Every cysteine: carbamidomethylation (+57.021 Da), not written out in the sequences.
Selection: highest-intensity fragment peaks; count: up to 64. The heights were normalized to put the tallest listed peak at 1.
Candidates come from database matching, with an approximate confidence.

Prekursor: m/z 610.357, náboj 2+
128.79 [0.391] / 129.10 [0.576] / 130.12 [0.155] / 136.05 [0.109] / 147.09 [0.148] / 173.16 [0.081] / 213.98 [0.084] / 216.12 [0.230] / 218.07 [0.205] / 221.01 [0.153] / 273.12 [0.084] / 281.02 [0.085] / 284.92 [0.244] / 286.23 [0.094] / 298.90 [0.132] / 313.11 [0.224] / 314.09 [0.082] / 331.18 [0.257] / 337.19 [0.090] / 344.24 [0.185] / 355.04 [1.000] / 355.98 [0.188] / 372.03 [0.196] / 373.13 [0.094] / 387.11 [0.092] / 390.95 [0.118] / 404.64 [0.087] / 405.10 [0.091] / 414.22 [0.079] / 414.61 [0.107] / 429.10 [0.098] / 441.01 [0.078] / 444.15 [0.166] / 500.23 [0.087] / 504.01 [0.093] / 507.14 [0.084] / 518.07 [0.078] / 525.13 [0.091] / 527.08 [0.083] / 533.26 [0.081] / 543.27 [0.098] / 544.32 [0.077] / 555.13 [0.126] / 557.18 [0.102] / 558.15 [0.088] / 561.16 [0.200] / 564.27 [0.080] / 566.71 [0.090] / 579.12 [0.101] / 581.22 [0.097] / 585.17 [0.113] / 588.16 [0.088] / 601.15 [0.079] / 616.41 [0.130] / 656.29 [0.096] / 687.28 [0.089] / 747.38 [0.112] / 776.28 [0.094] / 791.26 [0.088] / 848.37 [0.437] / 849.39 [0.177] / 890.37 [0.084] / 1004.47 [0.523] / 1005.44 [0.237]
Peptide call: SKGVTMTAILAK (confident)
Mods: none
Elemental formula: C53H98N14O16S
Monoisotopic mass: 1218.7006 Da
Intensity explained: 51%
Backbone bonds with an ion: 9 of 11
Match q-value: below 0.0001
Protein match: Dihydrolipoamide acetyltransferase component of pyruvate dehydrogenase complex (Tery_1831, Q114I7)
Taxon: Trichodesmium erythraeum
Measured neutral mass: 1218.699 Da
Order taken from the database: S1-K2, T7-A8
Identified fragments: 355.04 b4-17; 129.10 y1-18; 1004.47 y10; 848.37 y8; 331.18 y3; 1005.44 y10 iso1; 216.12 b2; 313.11 y3-18; 218.07 y2; 372.03 b4; 355.98 b4-17 iso1; 849.39 y8 iso1; 444.15 y4; 147.09 y1; 616.41 y6; 747.38 y7; 776.28 b8; 687.28 b7-18; 273.12 b3; 601.15 precursor-18^2+

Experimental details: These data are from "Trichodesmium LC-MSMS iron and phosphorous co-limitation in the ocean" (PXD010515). Origin (species): Trichodesmium erythraeum IMS101. The proteins were cleaved with trypsin. Instrument = Orbitrap Fusion. Fragment m/z values are accurate only to about 0.5.